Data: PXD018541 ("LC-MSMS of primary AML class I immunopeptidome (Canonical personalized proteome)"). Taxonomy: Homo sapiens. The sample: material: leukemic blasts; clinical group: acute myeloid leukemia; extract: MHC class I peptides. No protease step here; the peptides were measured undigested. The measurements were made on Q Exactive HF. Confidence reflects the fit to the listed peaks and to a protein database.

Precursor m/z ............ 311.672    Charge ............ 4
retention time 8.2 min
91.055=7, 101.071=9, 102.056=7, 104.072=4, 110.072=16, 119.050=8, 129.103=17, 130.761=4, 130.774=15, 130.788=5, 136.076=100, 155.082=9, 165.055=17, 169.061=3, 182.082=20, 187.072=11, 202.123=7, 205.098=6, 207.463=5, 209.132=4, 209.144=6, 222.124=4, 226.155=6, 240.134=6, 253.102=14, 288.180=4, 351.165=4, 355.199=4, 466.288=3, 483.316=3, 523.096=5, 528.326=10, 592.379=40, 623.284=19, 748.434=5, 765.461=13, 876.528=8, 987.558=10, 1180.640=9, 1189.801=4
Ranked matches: {"RLRGHQKEGY": "99%"}
Elemental formula: C53H86N20O15; Monoisotopic mass: 1242.6582 Da; Matched intensity: 41%; Cleavages seen: 5 of 9; Neutral mass: 1242.659 Da; Order not shown by the fragments: R1-G4, E8-G9
Peak assignments: y1 (182.082), b4 (483.316), b5^3+ (207.463), b6 (748.434), b7 (876.528), b4-NH3 (466.288), b8-H2O (987.558), imm. Q (101.071), imm. E (102.056), imm. H (110.072), imm. Y (136.076)